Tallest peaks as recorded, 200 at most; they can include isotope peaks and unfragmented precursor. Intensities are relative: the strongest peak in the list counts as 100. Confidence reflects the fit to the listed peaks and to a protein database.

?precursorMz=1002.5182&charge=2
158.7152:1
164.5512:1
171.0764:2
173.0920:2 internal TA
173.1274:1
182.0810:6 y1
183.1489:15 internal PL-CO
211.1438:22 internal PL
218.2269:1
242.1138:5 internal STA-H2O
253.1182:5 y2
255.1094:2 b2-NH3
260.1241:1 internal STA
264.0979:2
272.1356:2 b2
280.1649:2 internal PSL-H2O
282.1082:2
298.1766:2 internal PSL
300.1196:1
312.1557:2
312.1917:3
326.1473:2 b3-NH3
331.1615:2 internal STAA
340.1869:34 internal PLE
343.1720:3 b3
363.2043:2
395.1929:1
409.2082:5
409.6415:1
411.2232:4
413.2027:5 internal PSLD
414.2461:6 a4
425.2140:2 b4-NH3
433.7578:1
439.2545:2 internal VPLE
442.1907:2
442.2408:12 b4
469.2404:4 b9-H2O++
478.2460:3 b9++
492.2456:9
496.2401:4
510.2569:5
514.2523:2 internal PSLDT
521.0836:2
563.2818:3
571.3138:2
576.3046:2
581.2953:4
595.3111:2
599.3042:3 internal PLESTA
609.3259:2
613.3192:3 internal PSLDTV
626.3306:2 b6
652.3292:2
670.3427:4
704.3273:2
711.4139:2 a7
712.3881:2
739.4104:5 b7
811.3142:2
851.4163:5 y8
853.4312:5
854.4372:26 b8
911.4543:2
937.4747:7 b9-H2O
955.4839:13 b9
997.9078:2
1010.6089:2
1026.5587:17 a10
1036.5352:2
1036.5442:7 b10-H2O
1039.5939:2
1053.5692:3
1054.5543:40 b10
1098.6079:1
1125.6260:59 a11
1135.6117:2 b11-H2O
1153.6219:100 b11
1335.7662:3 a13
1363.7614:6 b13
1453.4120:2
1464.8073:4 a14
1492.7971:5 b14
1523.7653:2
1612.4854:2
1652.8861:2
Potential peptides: {"DRAVPSLDTVVPLESTAAY": 0.99}
Mods: none | Calculated mass: 2003.0211 Da | Bonds covered: 13 of 18 | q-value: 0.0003 | Protein match: Propionyl-CoA carboxylase beta chain, mitochondrial (pccb-1, Q20676) | Protein positions: 292-310 | Residues the ladder does not order: D1-R2, P5-S6, P12-L13, S15-A17

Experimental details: Species: Caenorhabditis elegans. Experimental condition: strain: syp-4::ha(ie29); gfp::cosa-1(meIs8); genotype: HA-tagged SYP-4, GFP-tagged COSA-1; material: meiotic nuclei from germline; time: young adult (48 hours after L1); medium: peptone-enriched nematode growth medium with E. coli OP50; treatment: bait: anti-HA antibody (SYP-4::HA); extract: anti-HA immunoprecipitation, in-gel digestion. Digestion: chymotrypsin.